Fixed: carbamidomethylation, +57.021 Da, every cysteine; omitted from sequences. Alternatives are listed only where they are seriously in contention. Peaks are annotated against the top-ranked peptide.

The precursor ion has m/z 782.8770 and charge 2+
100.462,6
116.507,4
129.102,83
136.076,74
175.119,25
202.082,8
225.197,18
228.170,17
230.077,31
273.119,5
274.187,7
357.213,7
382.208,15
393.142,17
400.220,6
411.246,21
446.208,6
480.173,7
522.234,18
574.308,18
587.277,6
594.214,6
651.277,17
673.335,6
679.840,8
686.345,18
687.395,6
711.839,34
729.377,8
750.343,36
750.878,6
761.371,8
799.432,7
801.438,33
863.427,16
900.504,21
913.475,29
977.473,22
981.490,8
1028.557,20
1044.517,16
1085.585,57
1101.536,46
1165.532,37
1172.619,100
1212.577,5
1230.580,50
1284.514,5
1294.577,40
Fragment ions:
175.119  y1
274.187  y2
411.246  y3
574.308  y4
687.395  y5
801.438  y6
900.504  y7
1028.557  y9
1085.585  y10
1172.619  y11
230.077  b2
393.142  b3
480.173  b4
594.214  b6
202.082  a2
273.119  int SGGA
136.076  imm. Y
Plausible peptides: {"(+43.01)-DAYSGGAVNLYHVR": 0.80}

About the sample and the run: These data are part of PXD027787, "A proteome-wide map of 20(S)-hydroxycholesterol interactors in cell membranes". Sample organism: Mus musculus. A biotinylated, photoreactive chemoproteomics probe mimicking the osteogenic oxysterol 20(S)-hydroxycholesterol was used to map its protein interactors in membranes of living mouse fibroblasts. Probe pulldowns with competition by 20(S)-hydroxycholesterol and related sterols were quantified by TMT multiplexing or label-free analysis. Sample details: strain: NIH3T3; material: cell lysate; extract: biotinylated 20(S)-hydroxycholesterol probe pulldown. Digestion enzyme: trypsin. Fragmentation mode: HCD.